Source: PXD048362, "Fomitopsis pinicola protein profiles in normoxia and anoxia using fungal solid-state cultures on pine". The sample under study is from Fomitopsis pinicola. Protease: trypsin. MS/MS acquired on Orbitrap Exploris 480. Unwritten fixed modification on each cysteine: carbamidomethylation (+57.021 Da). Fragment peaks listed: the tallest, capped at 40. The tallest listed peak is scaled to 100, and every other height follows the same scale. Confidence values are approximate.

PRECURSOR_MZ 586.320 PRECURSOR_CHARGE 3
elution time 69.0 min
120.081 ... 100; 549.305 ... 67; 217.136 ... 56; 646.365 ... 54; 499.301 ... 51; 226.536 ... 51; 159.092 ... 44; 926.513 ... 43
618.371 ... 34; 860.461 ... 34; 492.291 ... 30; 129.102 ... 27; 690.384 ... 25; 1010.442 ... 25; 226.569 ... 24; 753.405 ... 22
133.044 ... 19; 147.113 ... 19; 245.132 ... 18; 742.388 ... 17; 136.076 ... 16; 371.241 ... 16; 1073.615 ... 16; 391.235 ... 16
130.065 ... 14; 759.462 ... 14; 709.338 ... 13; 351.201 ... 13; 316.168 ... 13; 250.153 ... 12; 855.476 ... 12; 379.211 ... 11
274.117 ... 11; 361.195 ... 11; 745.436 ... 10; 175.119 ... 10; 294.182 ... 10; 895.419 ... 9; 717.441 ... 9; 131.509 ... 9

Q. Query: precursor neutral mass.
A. It comes to 1755.938 Da, via (m/z − 1.00728) × 3.

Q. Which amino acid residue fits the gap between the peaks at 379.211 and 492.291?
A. The gap is 113.080, which matches leucine or isoleucine (L/I), residue mass 113.084.

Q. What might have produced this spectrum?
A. HIQIFNLSNPTTPFK
Confidence: almost certain, 99%

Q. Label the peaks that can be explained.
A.
- 120.081: immonium F
- 129.102: y1-H2O
- 147.113: y1
- 294.182: y2
- 361.195: b3-H2O
- 379.211: b3
- 391.235: y3
- 492.291: b4
- 690.384: y6
- 753.405: b6
Likely co-fragmented peptide: RTIQFVDWCPTGFK [z=3] - y3 351.201, b3 371.241, b4 499.301, y5 549.305, b5 646.365, y6 709.338, b6 745.436, b7 860.461, y7 895.419, y8 1010.442